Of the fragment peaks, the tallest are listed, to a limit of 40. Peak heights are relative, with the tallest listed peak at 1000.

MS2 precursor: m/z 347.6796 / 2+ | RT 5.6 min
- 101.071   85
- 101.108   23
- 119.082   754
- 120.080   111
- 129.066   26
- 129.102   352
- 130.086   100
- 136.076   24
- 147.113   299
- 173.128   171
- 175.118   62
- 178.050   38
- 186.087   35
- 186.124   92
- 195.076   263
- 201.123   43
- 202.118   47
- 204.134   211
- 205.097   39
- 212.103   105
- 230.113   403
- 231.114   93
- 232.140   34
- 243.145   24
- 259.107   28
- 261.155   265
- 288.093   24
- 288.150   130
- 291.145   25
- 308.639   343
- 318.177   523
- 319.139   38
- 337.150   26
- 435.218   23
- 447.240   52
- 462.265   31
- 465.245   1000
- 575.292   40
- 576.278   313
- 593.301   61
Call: TQFGGGK 99%
PTMs: none
Theoretical neutral mass: 693.3446 Da
Matched intensity: 64%
Protein match: 40S ribosomal protein S24 (AXG93_1040s1250, A0A176VGK8)
Location: 65-71
Taxon: Marchantia polymorpha
Precursor neutral mass: 693.345 Da
Ion assignments:
- 101.071   85 "imm(Q)"
- 101.108   23 "imm(K)"
- 119.082   754 "?"
- 120.080   111 "imm(F)"
- 129.066   26 "?"
- 129.102   352 "y1-H2O"
- 130.086   100 "y1-NH3"
- 136.076   24 "?"
- 147.113   299 "y1"
- 173.128   171 "?"
- 175.118   62 "?"
- 178.050   38 "?"
- 186.087   35 "?"
- 186.124   92 "y2-H2O"
- 195.076   263 "?"
- 201.123   43 "?"
- 202.118   47 "a2"
- 204.134   211 "y2"
- 205.097   39 "internal-FG"
- 212.103   105 "b2-H2O"
- 230.113   403 "b2"
- 231.114   93 "?"
- 232.140   34 "?"
- 243.145   24 "y3-H2O"
- 259.107   28 "?"
- 261.155   265 "y3"
- 288.093   24 "?"
- 288.150   130 "?"
- 291.145   25 "?"
- 308.639   343 "?"
- 318.177   523 "y4"
- 319.139   38 "internal-FGGG"
- 337.150   26 "?"
- 435.218   23 "?"
- 447.240   52 "?"
- 462.265   31 "?"
- 465.245   1000 "y5"
- 575.292   40 "?"
- 576.278   313 "y6-NH3"
- 593.301   61 "y6"

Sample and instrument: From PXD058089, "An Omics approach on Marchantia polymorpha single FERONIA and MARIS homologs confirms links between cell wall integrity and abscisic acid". Biological source: Marchantia polymorpha. The study compares Marchantia polymorpha knock-down mutants of the FERONIA homolog (Mpfer-1) and the MARIS homolog (Mpmri-1) with wild-type Tak-1 and Tak-2 by transcriptomics and proteomics. It asks how these cell wall integrity components regulate defense and abscisic acid responses. Thalli with rhizoids ground, urea/DTT extraction, chloroform-methanol precipitation, trypsin digest; pooled library SCX StageTip fractionation; EASY-nLC 1200 C18 nanoLC, Q Exactive Plus, data-dependent Top15 HCD. Conditions of this sample: run type: fraction series; material: thallus with rhizoids; pooled conditions: Tak-1, Tak-2, Mpfer-1, Mpmri-1; extract: strong cation exchange fractionation; fraction: SCX fraction 6. Proteolysis: trypsin. Which instrument and fragmentation? Q Exactive Plus and HCD.